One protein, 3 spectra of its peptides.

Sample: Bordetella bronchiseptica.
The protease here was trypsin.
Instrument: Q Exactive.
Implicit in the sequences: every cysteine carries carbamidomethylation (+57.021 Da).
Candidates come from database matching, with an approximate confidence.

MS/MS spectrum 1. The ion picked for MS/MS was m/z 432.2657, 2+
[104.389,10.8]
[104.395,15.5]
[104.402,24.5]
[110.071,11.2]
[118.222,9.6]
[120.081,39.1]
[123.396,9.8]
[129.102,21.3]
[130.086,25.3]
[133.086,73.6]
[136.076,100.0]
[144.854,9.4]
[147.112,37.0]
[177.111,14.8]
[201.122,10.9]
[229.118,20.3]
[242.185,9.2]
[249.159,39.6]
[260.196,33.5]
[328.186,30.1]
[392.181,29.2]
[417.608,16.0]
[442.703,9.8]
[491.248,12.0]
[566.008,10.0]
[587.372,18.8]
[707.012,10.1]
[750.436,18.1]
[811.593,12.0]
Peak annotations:
147.11: y(1) +K
260.20: y(2) +L
587.37: y(5) +DLV
750.44: y(6) +Y
392.18: b(3) +LYD
129.10: y(1)-H2O
130.09: y(1)-NH3
242.19: y(2)-H2O
249.16: a(2)
201.12: internal DL-CO
229.12: internal DL
328.19: internal DLV
491.25: internal YDLV
136.08: imm. Y
Proposed sequence: LYDLVLK
Probability correct: 99%

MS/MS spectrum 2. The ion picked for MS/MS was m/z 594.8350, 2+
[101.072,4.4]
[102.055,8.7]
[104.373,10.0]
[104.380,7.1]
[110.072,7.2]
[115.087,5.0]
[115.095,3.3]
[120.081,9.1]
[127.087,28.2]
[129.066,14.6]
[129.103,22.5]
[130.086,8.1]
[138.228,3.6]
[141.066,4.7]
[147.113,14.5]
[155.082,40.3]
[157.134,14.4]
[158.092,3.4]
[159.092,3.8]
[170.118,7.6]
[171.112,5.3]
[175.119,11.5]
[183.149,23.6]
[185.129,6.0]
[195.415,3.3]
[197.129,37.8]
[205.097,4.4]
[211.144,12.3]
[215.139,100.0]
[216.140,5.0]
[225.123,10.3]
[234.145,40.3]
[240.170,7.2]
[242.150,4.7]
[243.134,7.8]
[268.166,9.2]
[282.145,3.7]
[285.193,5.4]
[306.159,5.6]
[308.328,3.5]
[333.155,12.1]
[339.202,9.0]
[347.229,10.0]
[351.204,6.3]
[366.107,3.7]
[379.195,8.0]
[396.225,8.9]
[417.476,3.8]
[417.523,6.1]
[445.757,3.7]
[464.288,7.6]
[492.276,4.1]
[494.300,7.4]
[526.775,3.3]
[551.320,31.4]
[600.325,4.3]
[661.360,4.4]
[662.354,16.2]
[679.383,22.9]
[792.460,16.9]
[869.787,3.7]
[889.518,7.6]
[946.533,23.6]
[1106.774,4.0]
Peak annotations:
147.11: y(1) +K
234.15: y(2) +S
347.23: y(3) +I
494.30: y(4) +F
551.32: y(5) +G
679.38: y(6) +Q
792.46: y(7) +L
889.52: y(8) +P
946.53: y(9) +G
243.13: b(2) +EI
129.10: y(1)-H2O
130.09: y(1)-NH3
661.36: y(6)-H2O
662.35: y(6)-NH3
225.12: b(2)-H2O
282.15: b(3)-H2O
379.20: b(4)-H2O
492.28: b(5)-H2O
102.06: a(1)
215.14: a(2)
127.09: internal GP-CO
155.08: internal GP
171.11: internal IG
183.15: internal PL-CO
205.10: internal GF
211.14: internal PL
242.15: internal LQ
268.17: internal IGP
333.16: internal QGF
339.20: internal PLQ
396.23: internal GPLQ
101.07: imm. Q
120.08: imm. F
Proposed sequence: EIGPLQGFISK
Probability correct: 99%

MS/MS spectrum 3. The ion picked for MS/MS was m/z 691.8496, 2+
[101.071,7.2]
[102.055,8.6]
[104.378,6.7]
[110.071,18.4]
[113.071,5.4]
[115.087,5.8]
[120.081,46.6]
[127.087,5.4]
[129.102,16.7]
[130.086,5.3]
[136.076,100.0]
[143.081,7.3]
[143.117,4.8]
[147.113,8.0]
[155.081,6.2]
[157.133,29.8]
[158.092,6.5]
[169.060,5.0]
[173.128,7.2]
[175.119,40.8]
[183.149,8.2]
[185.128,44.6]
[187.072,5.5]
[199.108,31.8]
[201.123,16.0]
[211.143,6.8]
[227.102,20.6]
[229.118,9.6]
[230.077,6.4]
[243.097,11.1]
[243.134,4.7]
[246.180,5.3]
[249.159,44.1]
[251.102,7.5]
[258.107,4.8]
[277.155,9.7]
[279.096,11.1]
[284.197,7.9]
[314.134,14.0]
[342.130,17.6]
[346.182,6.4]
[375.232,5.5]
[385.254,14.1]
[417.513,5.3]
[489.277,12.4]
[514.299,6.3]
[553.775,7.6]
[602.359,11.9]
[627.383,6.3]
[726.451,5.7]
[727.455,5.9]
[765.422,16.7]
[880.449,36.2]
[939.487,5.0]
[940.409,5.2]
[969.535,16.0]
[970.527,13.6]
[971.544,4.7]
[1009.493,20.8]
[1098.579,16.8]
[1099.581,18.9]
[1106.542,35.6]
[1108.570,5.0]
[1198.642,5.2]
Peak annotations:
175.12: y(1) +R
375.23: y(3) +TV
489.28: y(4) +N
602.36: y(5) +I
765.42: y(6) +Y
880.45: y(7) +D
1009.49: y(8) +E
1106.54: y(9) +P
553.78: y(9)++
277.16: b(2) +YL
158.09: y(1)-NH3
249.16: a(2)
342.13: internal PED
102.06: imm. E
136.08: imm. Y
Proposed sequence: YLPEDYINTVR
Probability correct: 99%
Probable co-eluting peptide: ALVEGGEVIEPLR/2 at m/z 691.38, with b(2) 185.13, b(3) 284.20, y(3) 385.25, y(4) 514.30, y(5) 627.38, y(6) 726.45, y(9) 969.54, y(10) 1098.58

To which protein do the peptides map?
DNA topoisomerase (topB_1, A0ABR4RIT1).

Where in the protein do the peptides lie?
YLPEDYINTVR (333-343), LYDLVLK (408-414), EIGPLQGFISK (676-686).

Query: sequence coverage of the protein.
The sequence coverage is 29 of 875 residues, equal to 3%.